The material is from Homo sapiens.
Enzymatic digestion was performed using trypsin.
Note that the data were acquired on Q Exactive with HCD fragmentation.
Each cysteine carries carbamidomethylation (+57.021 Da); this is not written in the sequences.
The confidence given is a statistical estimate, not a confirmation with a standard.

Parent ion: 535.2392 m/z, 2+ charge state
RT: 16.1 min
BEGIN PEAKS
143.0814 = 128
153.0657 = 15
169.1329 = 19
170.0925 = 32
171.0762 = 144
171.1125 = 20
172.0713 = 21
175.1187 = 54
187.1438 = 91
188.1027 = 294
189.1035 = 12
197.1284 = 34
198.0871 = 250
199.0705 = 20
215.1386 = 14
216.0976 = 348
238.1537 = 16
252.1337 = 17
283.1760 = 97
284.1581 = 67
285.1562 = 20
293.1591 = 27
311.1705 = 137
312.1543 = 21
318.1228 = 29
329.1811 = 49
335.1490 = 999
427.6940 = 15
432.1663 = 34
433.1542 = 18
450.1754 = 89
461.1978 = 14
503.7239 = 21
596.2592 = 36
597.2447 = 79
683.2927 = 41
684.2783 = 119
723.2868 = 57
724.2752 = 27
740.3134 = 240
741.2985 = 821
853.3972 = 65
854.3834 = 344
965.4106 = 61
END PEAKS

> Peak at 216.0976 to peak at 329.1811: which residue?
Gap 113.0835: leucine or isoleucine (L/I), residue mass 113.0841.

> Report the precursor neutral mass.
Computed: 1068.464 Da. Method: (m/z − 1.00728) × 2.

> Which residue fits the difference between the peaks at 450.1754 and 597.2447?
Delta = 147.0693; match: phenylalanine (F) (residue mass 147.0684).

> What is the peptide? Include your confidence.
NTIGSFN(+0.98)CR (prob. 99%)

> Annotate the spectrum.
335.1490 y2, 741.2985 y6, 216.0976 b2, 854.3834 y7, 188.1027 a2, 198.0871 b2-H2O, 311.1705 b3-H2O, 684.2783 y5, 187.1438 int TI-CO, 450.1754 y3, 597.2447 y4, 723.2868 y6-H2O, 175.1187 y1, 329.1811 b3, 197.1284 int TI-H2O, 432.1663 y3-H2O, 318.1228 y2-NH3, 724.2752 y6-NH3, 312.1543 b3-NH3, 171.1125 int IG, 199.0705 b2-NH3, 433.1542 y3-NH3, 427.6940 y7²⁺, 215.1386 int TI

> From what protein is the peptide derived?
Fibrillin-1 (FBN1, P35555), residues 1907 to 1915.

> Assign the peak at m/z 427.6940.
m/z 427.6940 corresponds to y7²⁺, i.e. the last 7 residues (IGSFNCR), charge 2+.